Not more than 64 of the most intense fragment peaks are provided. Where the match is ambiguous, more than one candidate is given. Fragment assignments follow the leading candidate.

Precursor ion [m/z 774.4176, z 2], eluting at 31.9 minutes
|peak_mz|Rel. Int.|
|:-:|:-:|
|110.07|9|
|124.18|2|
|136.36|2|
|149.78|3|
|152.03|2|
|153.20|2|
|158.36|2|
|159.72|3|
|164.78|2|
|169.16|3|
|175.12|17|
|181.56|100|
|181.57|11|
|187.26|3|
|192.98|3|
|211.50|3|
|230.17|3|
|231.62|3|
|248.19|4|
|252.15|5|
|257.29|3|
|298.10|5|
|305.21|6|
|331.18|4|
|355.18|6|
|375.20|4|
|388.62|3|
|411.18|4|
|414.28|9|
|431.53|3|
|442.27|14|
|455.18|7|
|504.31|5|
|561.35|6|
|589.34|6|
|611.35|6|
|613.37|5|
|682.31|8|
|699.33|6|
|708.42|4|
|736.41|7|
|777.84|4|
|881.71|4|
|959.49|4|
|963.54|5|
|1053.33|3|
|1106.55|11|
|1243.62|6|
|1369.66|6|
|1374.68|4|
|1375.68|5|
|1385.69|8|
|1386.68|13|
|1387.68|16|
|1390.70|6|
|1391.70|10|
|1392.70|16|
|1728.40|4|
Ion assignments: 175.12 = y1 +R, 699.33 = y5, 959.49 = y7 +FI, 1106.55 = y8 +F, 442.27 = b1 +[TMTpro]-H, 589.34 = b2 +F, 736.41 = b3 +F, 963.54 = b5 +IN, 455.18 = y3-NH3, 682.31 = y5-NH3, 414.28 = a1, 561.35 = a2, 708.42 = a3, 375.20 = int. FIN, 411.18 = int. IC[Carbamidomethyl]H, 110.07 = imm(H), 305.21 = tag ion
Suggested sequence: [TMTpro]-HFFINIC[Carbamidomethyl]HR - confident
Formula: C65[13C]7H107N19[15N]2O15S | Calculated mass: 1546.8152 Da | Explained intensity: 30% | Bond coverage: 6 of 8 | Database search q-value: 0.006 | Protein's organism: Homo sapiens | Measured neutral mass: 1546.821 Da | Order taken from the database: I6-H8

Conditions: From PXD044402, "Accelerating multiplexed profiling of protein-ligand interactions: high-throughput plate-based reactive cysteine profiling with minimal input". In terms of species, the sample is from Homo sapiens. The proteins were cleaved with trypsin. For these measurements the instrument was Orbitrap Eclipse and fragmentation was done by HCD.